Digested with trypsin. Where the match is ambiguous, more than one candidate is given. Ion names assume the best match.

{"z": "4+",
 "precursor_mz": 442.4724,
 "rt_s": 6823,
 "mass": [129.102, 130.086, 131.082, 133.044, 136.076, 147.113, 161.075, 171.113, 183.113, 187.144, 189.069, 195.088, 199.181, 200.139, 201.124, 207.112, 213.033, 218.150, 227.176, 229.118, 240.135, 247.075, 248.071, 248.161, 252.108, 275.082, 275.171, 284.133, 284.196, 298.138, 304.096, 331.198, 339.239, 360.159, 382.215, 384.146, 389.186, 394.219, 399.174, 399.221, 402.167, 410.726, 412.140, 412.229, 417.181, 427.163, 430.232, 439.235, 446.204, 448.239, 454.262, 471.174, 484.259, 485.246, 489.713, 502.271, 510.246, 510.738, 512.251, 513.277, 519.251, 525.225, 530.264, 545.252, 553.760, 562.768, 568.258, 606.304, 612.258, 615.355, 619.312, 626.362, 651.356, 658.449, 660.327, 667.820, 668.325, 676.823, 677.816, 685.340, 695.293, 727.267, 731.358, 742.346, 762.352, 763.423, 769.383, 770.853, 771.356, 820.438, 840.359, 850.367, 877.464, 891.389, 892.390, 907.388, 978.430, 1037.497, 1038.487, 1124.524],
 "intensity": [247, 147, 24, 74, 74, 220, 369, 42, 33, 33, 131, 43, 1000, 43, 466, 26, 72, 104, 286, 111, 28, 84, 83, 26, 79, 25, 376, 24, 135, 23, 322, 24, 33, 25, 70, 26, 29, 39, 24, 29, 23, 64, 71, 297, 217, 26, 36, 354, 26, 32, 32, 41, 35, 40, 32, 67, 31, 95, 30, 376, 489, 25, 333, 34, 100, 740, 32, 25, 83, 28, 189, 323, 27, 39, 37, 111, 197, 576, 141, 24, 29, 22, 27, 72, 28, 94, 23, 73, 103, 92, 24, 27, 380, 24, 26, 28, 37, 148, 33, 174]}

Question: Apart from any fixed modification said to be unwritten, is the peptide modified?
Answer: Yes. The peptide carries the following: carbamidomethylation on C8.

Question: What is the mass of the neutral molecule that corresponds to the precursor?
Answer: With 1.00728 as the proton mass, (m/z − 1.00728) × 4 = 1765.860 Da.

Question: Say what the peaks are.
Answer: 147.113 = y1 | 218.150 = y2 | 275.171 = y3 | 412.229 = y4 | 513.277 = y5 | 626.362 = y6 | 763.423 = y7 | 382.215 = y7 2+ | 820.438 = y8 | 410.726 = y8 2+ | 877.464 = y9 | 439.235 = y9 2+ | 1037.497 = y10 | 519.251 = y10 2+ | 1124.524 = y11 | 562.768 = y11 2+ | 619.312 = y12 2+ | 676.823 = y13 2+ | 742.346 = y14 2+ | 770.853 = y15 2+ | 227.176 = b2 | 284.196 = b3 | 530.264 = b5 | 129.102 = y1-H2O | 130.086 = y1-NH3 | 200.139 = y2-H2O | 201.124 = y2-NH3 | 394.219 = y4-H2O | 430.232 = y9-H2O 2+ | 510.246 = y10-H2O 2+ | 510.738 = y10-NH3 2+ | 553.760 = y11-H2O 2+ | 667.820 = y13-H2O 2+ | 512.251 = b5-H2O | 199.181 = a2 | 502.271 = a5 | 161.075 = GM-CO internal | 171.113 = LG internal | 189.069 = GM internal | 195.088 = GH internal | 229.118 = DL internal | 247.075 = MD internal | 248.071 = SC[+57.0215] internal | 252.108 = GGH internal | 275.082 = C[+57.0215]GG internal | 304.096 = GMD internal | 360.159 = MDL internal | 412.140 = C[+57.0215]GGH internal | 417.181 = LGMD internal | 133.044 = imm C(cam) | 771.356 = y15 2+ iso1

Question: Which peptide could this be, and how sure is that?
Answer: ILGMDLSC[+57.0215]GGHLTHGAK
Confidence: very high
Close rivals: none